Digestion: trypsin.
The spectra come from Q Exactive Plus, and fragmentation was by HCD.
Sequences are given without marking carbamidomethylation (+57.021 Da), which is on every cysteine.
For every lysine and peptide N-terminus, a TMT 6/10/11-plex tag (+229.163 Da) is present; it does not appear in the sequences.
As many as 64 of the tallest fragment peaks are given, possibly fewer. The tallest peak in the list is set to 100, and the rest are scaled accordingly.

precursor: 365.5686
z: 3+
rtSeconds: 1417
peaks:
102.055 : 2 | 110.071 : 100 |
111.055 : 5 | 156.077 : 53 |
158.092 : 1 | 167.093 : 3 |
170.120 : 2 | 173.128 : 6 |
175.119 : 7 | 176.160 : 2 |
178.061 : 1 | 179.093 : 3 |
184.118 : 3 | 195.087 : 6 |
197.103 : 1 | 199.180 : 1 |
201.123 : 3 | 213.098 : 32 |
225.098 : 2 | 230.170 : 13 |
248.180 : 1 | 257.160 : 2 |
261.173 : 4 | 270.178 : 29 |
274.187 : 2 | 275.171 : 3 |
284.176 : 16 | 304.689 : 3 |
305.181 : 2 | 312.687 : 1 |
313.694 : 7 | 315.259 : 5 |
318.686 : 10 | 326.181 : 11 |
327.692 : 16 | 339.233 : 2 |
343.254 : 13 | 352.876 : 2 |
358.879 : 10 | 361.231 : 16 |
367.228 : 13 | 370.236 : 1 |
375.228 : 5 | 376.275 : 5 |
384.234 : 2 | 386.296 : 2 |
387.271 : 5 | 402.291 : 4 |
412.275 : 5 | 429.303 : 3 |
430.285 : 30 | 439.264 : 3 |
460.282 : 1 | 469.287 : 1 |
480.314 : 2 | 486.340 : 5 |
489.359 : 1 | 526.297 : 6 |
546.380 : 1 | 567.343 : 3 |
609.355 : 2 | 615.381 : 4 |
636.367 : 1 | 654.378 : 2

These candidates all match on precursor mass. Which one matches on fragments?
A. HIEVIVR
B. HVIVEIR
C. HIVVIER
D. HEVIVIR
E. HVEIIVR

A, i.e. HIEVIVR.

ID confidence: 0.99
Marked peaks: 102.055 [imm(E)] | 110.071 [imm(H)] | 158.092 [y(1)-NH3] | 175.119 [y(1)] | 184.118 [b(1)^2] | 230.170 [cleaved tag] | 257.160 [y(2)-NH3] | 274.187 [y(2)] | 305.181 [b(3)^2] | 339.233 [a(1)] | 367.228 [b(1)] | 387.271 [y(3)] | 480.314 [b(2)] | 486.340 [y(4)] | 609.355 [b(3)] | 615.381 [y(5)]